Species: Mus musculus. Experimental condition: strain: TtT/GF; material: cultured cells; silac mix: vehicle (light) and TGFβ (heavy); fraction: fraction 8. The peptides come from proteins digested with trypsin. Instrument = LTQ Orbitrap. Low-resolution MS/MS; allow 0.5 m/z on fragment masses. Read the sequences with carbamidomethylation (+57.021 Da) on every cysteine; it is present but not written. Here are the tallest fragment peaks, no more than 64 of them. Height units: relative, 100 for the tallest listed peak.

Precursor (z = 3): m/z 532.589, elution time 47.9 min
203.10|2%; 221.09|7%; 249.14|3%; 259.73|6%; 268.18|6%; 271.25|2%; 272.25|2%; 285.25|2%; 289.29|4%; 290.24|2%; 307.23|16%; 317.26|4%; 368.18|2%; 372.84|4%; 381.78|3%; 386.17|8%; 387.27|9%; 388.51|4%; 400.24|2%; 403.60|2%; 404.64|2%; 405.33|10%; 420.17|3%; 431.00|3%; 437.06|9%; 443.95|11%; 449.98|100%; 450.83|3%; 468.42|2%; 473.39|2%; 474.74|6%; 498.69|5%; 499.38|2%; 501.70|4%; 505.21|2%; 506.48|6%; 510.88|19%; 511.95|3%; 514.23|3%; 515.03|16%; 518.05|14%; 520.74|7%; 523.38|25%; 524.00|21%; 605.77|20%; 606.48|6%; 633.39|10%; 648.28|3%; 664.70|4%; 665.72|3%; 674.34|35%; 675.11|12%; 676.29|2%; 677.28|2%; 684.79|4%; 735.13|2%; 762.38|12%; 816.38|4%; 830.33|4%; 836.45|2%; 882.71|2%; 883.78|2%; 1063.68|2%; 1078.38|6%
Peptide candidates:
1) TFHFDSVEDIHSR[Label:13C(6)] | almost certain
Modifications: a heavy SILAC label on R13; Molecular formula: C64[13C]6H100N20O23; Explained intensity: 56%; Bonds covered: 8 of 12; Observed mass: 1594.745 Da; Stretches of unproven order: T1-F2, F4-D5, S6-V7, S12-R13
Fragment ions:
203.10|2% [y3^2]; 221.09|7% [a2]; 249.14|3% [b2]; 259.73|6% [y4^2]; 268.18|6% [y2]; 271.25|2% [n/a]; 272.25|2% [n/a]; 285.25|2% [n/a]; 289.29|4% [n/a]; 290.24|2% [n/a]; 307.23|16% [n/a]; 317.26|4% [n/a]; 368.18|2% [n/a]; 372.84|4% [n/a]; 381.78|3% [y6^2]; 386.17|8% [b3]; 387.27|9% [y3-H2O]; 388.51|4% [n/a]; 400.24|2% [n/a]; 403.60|2% [n/a]; 404.64|2% [n/a]; 405.33|10% [y3]; 420.17|3% [n/a]; 431.00|3% [n/a]; 437.06|9% [n/a]; 443.95|11% [b11^3 or y11-H2O^3]; 449.98|100% [y11^3]; 450.83|3% [n/a]; 468.42|2% [n/a]; 473.39|2% [n/a]; 474.74|6% [y8^2]; 498.69|5% [n/a]; 499.38|2% [n/a]; 501.70|4% [n/a]; 505.21|2% [n/a]; 506.48|6% [n/a]; 510.88|19% [n/a]; 511.95|3% [n/a]; 514.23|3% [n/a]; 515.03|16% [n/a]; 518.05|14% [n/a]; 520.74|7% [n/a]; 523.38|25% [y9-H2O^2]; 524.00|21% [n/a]; 605.77|20% [y10^2]; 606.48|6% [n/a]; 633.39|10% [y5]; 648.28|3% [b5]; 664.70|4% [n/a]; 665.72|3% [n/a]; 674.34|35% [y11^2]; 675.11|12% [n/a]; 676.29|2% [n/a]; 677.28|2% [n/a]; 684.79|4% [n/a]; 735.13|2% [n/a]; 762.38|12% [y6]; 816.38|4% [b7-H2O]; 830.33|4% [n/a]; 836.45|2% [n/a]; 882.71|2% [n/a]; 883.78|2% [n/a]; 1063.68|2% [n/a]; 1078.38|6% [b9]